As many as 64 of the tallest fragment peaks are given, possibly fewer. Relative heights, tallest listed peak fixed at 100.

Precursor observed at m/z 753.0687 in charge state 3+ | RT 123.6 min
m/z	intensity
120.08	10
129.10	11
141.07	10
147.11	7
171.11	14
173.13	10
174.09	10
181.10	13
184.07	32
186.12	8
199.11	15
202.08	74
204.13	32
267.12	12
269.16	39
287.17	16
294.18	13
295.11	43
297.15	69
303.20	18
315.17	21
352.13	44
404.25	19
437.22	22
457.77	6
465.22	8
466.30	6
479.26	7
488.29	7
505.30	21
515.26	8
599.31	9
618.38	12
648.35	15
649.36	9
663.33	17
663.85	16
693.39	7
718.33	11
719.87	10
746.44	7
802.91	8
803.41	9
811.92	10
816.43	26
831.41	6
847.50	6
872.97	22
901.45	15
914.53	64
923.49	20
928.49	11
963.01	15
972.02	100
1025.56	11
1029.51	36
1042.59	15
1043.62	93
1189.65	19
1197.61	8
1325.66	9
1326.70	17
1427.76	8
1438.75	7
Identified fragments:
- 120.08: Imm-F
- 129.10: y1-H2O
- 147.11: y1
- 171.11: LG internal
- 174.09: a2
- 181.10: PT-H2O internal
- 184.07: b2-H2O
- 186.12: y2-H2O
- 199.11: PT internal
- 202.08: b2
- 204.13: y2
- 287.17: a3
- 297.15: b3-H2O
- 303.20: y3
- 315.17: b3
- 404.25: y4
- 457.77: y9^2
- 505.30: y5
- 618.38: y6
- 648.35: y18^3
- 663.33: b12-H2O^2
- 746.44: y7
- 816.43: y15^2
- 872.97: y16^2
- 914.53: y9
- 923.49: y17^2
- 963.01: y18-H2O^2
- 972.02: y18^2
- 1025.56: y10-NH3
- 1042.59: y10
- 1189.65: y11
- 1197.61: b11-H2O
- 1325.66: b12-H2O
- 1427.76: y13
Peptide matches:
1) [Carbamyl]-ASLPTLGFTHFQPAQLTTVGK	99%
Elemental formula: C103H161N27O30; Precursor mass error: -2.7 ppm; Matched intensity: 60%; Cleavages seen: 16 of 20; Protein: Adenylosuccinate lyase (ADSL, P30566); Position in protein: 150-170; Precursor neutral mass: 2256.184 Da

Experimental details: Material from Homo sapiens was analysed. Sample details: run type: fraction series; strain: HEK293; material: cells; dose: 1 mg peptide; fraction: 06. Digest: trypsin. The fragmentation method was HCD.